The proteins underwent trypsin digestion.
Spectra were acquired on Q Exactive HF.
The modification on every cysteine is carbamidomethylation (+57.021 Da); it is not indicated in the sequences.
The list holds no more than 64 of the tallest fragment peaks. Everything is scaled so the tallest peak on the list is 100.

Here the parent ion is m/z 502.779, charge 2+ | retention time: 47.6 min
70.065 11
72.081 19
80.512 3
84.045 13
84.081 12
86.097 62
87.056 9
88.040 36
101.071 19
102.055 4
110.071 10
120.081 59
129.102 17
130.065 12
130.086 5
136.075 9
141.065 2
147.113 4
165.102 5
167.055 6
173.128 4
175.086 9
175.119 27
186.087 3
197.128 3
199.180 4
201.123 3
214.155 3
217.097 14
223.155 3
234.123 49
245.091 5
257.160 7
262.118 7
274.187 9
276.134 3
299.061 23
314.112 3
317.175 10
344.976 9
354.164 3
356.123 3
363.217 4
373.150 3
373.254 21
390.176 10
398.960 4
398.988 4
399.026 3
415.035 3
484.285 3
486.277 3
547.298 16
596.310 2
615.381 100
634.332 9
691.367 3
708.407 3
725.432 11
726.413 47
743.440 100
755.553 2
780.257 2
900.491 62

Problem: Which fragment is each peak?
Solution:
| m/z | ion |
|---|---|
| 175.119 | y1 |
| 274.187 | y2 |
| 373.254 | y3 |
| 615.381 | y5 |
| 743.440 | y6 |
| 262.118 | b2 |
| 390.176 | b3 |
| 257.160 | y2-NH3 |
| 484.285 | y4-H2O |
| 725.432 | y6-H2O |
| 726.413 | y6-NH3 |
| 363.217 | y6-H2O^2 |
| 245.091 | b2-NH3 |
| 373.150 | b3-NH3 |
| 87.056 | a1 |
| 234.123 | a2 |
| 276.134 | int FQ |
| 72.081 | imm(V) |
| 84.045 | imm(E-H2O) |
| 86.097 | imm(L/I) |
| 101.071 | imm(Q) |
| 102.055 | imm(E) |
| 120.081 | imm(F) |

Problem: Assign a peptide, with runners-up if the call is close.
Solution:
#1 NFQLEVVR | 99%

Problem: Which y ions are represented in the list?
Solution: y1, y2, y3, y5 and y6.

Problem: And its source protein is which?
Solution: Putative gelsolin (A0A5K4E9E9), residues 57 to 64 (other genes whose proteins hold it: 1).